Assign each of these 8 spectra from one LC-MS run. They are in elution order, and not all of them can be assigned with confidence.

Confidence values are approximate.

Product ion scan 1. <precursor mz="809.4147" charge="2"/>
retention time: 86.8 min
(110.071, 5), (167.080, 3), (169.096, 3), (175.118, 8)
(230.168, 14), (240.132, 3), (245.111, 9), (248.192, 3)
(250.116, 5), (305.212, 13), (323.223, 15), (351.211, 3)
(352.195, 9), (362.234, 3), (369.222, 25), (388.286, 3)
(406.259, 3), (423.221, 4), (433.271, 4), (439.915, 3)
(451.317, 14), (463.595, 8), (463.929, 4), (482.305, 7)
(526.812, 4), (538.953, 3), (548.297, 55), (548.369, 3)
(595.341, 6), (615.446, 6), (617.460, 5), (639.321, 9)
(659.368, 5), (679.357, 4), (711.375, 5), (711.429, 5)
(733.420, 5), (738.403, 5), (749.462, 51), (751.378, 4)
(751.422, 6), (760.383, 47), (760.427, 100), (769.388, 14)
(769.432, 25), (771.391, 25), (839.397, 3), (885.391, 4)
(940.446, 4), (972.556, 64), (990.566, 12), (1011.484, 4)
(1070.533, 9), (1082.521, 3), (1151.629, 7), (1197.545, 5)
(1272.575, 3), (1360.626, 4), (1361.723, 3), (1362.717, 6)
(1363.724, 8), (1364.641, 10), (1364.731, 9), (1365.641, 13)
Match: [+304.2071]-GADPGS[+79.9663]PGLLPPR
Reliability: very high
Precursor error: -6.2 ppm; Cleavages seen: 7 of 12; Residues the ladder does not order: P4-S6, P7-L9
Fragment annotation: 175.118: y1, 305.212: whole tag, 351.211: y3-H2O, 352.195: y3-NH3, 362.234: b1, 369.222: y3, 433.271: b2, 482.305: y4, 548.297: b3, 749.462: y7, 760.427: precursor-H3PO4++, 771.391: b6-H3PO4, 972.556: y10-H3PO4, 1070.533: y10, 1151.629: b10-H3PO4

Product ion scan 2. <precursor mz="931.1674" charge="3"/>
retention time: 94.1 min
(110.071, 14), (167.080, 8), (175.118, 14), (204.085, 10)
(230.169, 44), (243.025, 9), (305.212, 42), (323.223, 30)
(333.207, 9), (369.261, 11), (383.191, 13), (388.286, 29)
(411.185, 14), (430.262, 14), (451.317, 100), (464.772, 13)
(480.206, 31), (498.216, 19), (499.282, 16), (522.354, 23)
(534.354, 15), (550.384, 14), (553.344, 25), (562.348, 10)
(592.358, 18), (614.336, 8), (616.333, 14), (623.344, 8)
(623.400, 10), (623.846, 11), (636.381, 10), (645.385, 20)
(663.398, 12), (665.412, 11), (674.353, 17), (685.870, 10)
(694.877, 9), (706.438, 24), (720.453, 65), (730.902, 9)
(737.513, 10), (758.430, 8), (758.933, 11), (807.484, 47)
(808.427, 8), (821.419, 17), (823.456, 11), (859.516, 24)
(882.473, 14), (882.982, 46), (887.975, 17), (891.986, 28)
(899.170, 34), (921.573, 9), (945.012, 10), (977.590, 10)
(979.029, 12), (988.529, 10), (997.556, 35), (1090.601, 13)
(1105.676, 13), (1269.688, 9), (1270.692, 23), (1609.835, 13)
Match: [+304.2071]-K[+304.2071]LEGS[+79.9663]PSPEEELSPTAK[+304.2071]
Reliability: moderate
Other candidates: [+304.2071]-K[+304.2071]LEGSPS[+79.9663]PEEELSPTAK[+304.2071] (very low)
Same sequence; the site is what is uncertain.
Fragment annotation for the leading candidate: 305.212: whole tag, 369.261: b1++, 411.185: int(PSPE), 451.317: y1, 522.354: y2, 553.344: b5-H3PO4++, 623.400: y3, 645.385: b7-H3PO4++, 720.453: y4, 737.513: b1, 758.430: b9-H3PO4++, 758.933: b9-H3PO4++ 13C, 807.484: y5, 1105.676: b5-H3PO4

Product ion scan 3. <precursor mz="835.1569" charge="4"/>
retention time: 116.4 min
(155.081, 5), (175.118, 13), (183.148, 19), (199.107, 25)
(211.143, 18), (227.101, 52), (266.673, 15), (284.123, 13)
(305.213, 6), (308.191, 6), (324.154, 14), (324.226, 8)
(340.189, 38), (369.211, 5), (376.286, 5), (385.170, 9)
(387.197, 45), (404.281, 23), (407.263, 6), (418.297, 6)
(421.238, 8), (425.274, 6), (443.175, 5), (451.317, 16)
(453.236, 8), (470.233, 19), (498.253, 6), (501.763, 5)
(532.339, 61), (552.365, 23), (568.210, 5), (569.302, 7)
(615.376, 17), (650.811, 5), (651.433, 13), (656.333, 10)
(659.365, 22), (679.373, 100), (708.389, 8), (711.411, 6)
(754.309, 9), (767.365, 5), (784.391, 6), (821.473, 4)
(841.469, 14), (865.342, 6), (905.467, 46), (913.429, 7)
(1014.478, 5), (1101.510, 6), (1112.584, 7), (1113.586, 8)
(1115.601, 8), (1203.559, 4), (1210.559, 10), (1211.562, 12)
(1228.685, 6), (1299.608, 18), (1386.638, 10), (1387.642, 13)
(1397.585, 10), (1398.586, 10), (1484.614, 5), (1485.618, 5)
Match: [+304.2071]-VQM[+15.9949]PEPLLTGPEIQSPTSTEQSVT[+79.9663]PDR
Reliability: very high
Precursor error: -4.1 ppm; Cleavages seen: 12 of 26; Residues the ladder does not order: P4-E5, P6-L7, T9-Q14, P16-Q21, S22-V23, P25-D26
Fragment annotation: 155.081: int(GP), 175.118: y1, 183.148: int(PL-CO), 199.107: int(PT), 211.143: int(PL), 227.101: int(PE), 284.123: int(GPE), 305.213: whole tag, 324.154: int(PEP), 324.226: int(PLL), 369.211: int(LTGP), 376.286: a1, 385.170: int(TGPE), 387.197: y3, 404.281: b1, 425.274: int(PLLT), 470.233: y4-H3PO4, 532.339: b2, 568.210: y4, 569.302: y5-H3PO4, 615.376: b3-CH4SO, 656.333: y6-H3PO4, 679.373: b3, 754.309: y6, 784.391: y7-H3PO4, 841.469: b5-CH4SO, 865.342: y7-NH3, 905.467: b5, 913.429: y8-H3PO4, 1014.478: y9-H3PO4, 1101.510: y10-H3PO4, 1115.601: b7, 1228.685: b8, 1299.608: y12-H3PO4, 1386.638: y13-H3PO4, 1387.642: y13-H3PO4 13C, 1397.585: y12, 1398.586: y12 13C, 1484.614: y13, 1485.618: y13 13C

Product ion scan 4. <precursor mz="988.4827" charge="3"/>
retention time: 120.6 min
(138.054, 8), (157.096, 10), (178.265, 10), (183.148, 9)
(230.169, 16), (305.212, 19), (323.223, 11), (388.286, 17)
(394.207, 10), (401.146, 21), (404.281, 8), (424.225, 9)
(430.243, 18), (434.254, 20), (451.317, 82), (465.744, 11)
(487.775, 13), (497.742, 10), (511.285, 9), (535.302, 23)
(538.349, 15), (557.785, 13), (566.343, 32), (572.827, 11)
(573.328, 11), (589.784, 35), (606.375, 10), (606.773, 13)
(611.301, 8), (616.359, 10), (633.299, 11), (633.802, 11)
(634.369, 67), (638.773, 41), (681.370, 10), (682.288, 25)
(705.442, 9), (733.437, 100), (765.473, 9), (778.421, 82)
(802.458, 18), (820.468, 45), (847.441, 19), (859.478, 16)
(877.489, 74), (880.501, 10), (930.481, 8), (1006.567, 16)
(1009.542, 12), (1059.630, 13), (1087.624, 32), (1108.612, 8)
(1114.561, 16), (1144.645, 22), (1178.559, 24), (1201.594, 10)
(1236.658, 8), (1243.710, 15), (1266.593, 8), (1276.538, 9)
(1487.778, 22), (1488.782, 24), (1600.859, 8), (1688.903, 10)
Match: [+304.2071]-ETVVSGPLGVEDISPSM[+15.9949]S[+79.9663]PDDK[+304.2071]
Reliability: very high
Precursor error: -3.9 ppm; Cleavages seen: 16 of 21; Residues the ladder does not order: P7-L8, E11-D12, P15-S18
Fragment annotation: 157.096: int(GV), 305.212: whole tag, 424.225: y5-H3PO4++, 434.254: b1, 451.317: y1, 497.742: y6-H3PO4++, 535.302: b2, 566.343: y2, 589.784: y8-H3PO4++, 606.375: a3, 606.773: y8-CH4SO++, 611.301: int(PLGVED), 616.359: b3-H2O, 633.299: y9-H3PO4++, 633.802: y9-H3PO4++ 13C, 634.369: b3, 638.773: y8++, 681.370: y3, 682.288: y9++, 705.442: a4, 733.437: b4, 778.421: y4, 802.458: b5-H2O, 820.468: b5, 847.441: y5-H3PO4, 859.478: b6-H2O, 877.489: b6, 1059.630: a8, 1087.624: b8, 1144.645: b9, 1178.559: y8-H3PO4, 1243.710: b10, 1276.538: y8, 1487.778: b12, 1488.782: b12 13C, 1600.859: b13

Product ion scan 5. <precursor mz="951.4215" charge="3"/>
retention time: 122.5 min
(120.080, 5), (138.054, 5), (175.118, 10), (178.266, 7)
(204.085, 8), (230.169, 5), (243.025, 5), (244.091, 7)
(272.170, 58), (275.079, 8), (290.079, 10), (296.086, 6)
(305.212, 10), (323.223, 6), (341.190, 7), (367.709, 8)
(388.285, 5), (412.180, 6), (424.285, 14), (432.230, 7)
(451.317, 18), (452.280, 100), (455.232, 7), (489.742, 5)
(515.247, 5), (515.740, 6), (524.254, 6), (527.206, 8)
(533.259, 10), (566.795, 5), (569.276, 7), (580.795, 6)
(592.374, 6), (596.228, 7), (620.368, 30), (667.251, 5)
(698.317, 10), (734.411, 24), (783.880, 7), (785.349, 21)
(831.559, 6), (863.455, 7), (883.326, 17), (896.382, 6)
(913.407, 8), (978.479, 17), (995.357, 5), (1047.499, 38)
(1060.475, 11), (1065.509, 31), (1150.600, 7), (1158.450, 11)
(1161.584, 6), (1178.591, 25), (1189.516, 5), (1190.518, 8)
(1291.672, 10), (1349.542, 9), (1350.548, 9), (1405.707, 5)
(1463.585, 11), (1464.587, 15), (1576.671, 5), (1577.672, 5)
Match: [+304.2071]-FPANEDSILNC[+57.0215]EFQSENNS[+79.9663]PR
Reliability: very high
Precursor error: -0.6 ppm; Cleavages seen: 14 of 20; Residues the ladder does not order: P2-A3, C11-E12, F13-Q14, S15-E16, N17-S19
Fragment annotation: 120.080: imm(F), 175.118: y1, 244.091: int(NE), 272.170: y2, 275.079: int(NC[+57.0215]), 290.079: int(C[+57.0215]E), 305.212: whole tag, 341.190: y3-H3PO4, 412.180: int(PANE), 424.285: a1, 452.280: b1, 455.232: y4-H3PO4, 527.206: int(PANED), 569.276: y5-H3PO4, 592.374: a3, 620.368: b3, 667.251: y5, 698.317: y6-H3PO4, 734.411: b4, 785.349: y7-H3PO4, 863.455: b5, 883.326: y7, 913.407: y8-H3PO4, 978.479: b6, 1047.499: b7-H2O, 1060.475: y9-H3PO4, 1065.509: b7, 1150.600: a8, 1158.450: y9, 1178.591: b8, 1189.516: y10-H3PO4, 1291.672: b9, 1349.542: y11-H3PO4, 1350.548: y11-H3PO4 13C, 1405.707: b10, 1463.585: y12-H3PO4, 1464.587: y12-H3PO4 13C, 1576.671: y13-H3PO4, 1577.672: y13-H3PO4 13C

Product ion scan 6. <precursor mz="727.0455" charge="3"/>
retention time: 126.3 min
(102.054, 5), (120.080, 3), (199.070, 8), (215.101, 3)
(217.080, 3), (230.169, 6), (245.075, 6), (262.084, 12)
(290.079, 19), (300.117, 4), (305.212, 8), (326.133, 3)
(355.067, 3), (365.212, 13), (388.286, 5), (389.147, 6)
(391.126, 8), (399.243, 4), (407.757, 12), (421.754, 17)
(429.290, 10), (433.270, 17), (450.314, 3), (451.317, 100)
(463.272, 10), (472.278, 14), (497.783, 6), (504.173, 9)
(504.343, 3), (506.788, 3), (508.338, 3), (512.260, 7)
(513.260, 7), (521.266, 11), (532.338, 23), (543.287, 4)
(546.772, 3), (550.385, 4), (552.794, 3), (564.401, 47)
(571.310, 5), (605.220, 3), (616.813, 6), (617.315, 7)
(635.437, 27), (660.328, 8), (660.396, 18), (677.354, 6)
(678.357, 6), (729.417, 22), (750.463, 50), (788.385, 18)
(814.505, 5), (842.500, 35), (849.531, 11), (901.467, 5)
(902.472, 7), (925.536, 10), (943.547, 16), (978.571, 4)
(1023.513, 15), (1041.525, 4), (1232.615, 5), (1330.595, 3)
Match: [+304.2071]-QVQS[+79.9663]LTC[+57.0215]EVDALK[+304.2071]
Reliability: very high
Precursor error: -4.9 ppm; Cleavages seen: 10 of 12; Residues the ladder does not order: S4-T6
Fragment annotation: 102.054: imm(E), 215.101: int(VD), 262.084: int(TC[+57.0215]), 290.079: int(C[+57.0215]E), 305.212: whole tag, 389.147: int(C[+57.0215]EV), 391.126: int(TC[+57.0215]E), 433.270: b1, 451.317: y1, 504.173: int(C[+57.0215]EVD), 504.343: a2, 532.338: b2, 564.401: y2, 635.437: y3, 660.396: b3, 729.417: b4-H3PO4, 750.463: y4, 842.500: b5-H3PO4, 849.531: y5, 943.547: b6-H3PO4, 978.571: y6, 1023.513: b6-H2O, 1041.525: b6, 1232.615: b8-H3PO4, 1330.595: b8

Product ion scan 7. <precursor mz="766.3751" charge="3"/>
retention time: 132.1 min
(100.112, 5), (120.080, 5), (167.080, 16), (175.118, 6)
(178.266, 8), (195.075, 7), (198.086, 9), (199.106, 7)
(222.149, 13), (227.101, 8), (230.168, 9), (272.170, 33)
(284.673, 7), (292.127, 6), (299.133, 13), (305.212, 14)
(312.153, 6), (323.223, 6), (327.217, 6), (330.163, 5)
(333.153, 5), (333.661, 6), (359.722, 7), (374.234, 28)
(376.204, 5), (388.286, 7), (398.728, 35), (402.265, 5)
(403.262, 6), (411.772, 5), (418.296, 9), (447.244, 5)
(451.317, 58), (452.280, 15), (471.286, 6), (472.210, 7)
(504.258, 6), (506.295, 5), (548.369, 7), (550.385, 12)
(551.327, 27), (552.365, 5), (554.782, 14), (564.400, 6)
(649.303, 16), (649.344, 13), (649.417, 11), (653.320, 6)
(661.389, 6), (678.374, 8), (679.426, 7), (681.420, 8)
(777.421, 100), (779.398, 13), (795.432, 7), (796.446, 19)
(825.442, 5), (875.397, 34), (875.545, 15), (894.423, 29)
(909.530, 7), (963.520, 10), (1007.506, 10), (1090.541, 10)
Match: [+304.2071]-S[+79.9663]PPIDLTQSVPEPLS[+79.9663]PR
Reliability: very high
Precursor error: -1.9 ppm; Cleavages seen: 8 of 16; Residues the ladder does not order: P2-I4, T7-V10, P11-E12, P13-S15
Fragment annotation: 175.118: y1, 199.106: int(PE-CO), 227.101: int(PE), 272.170: y2, 305.212: whole tag, 312.153: int(DLT-H2O), 330.163: int(DLT), 471.286: b2-H3PO4, 472.210: b1, 551.327: y5-H3PO4, 649.303: y5, 681.420: b4-H3PO4, 777.421: y7-H3PO4, 779.398: b4, 796.446: b5-H3PO4, 875.397: y7, 894.423: b5, 909.530: b6-H3PO4, 963.520: y9-H3PO4, 1007.506: b6, 1090.541: b7-H2O

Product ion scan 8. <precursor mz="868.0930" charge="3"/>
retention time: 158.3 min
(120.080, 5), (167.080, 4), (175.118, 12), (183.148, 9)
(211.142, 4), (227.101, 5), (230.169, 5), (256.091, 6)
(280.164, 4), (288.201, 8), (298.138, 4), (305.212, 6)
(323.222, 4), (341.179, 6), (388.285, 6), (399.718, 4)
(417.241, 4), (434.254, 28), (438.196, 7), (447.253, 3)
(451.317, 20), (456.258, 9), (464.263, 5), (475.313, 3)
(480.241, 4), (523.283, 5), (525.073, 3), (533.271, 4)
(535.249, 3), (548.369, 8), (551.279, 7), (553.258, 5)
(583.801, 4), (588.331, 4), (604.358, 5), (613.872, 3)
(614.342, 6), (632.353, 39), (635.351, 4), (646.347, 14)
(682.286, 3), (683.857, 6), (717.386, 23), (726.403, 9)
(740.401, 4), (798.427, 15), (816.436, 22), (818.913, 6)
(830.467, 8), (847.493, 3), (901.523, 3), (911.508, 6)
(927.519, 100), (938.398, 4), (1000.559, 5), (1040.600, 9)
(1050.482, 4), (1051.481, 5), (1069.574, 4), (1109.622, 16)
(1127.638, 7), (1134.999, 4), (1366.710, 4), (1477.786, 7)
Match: [+304.2071]-EPTPSIAS[+79.9663]DIS[+79.9663]LPIATQELR
Reliability: moderate
Other candidates: [+304.2071]-EPTPS[+79.9663]IASDIS[+79.9663]LPIATQELR (very low)
Same sequence; the site is what is uncertain.
Fragment annotation for the leading candidate: 175.118: y1, 183.148: int(LP-CO), 211.142: int(LP), 288.201: y2, 305.212: whole tag, 417.241: y3, 434.254: b1, 464.263: y8++, 604.358: a3, 614.342: b3-H2O, 632.353: b3, 646.347: y5, 717.386: y6, 798.427: b5-H2O, 816.436: b5, 830.467: y7, 911.508: b6-H2O, 927.519: y8, 1000.559: b7, 1040.600: y9, 1069.574: b8-H3PO4, 1109.622: y10-H3PO4

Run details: Conditions of this sample: fraction: 6. The digest was prepared with trypsin. These are HCD spectra.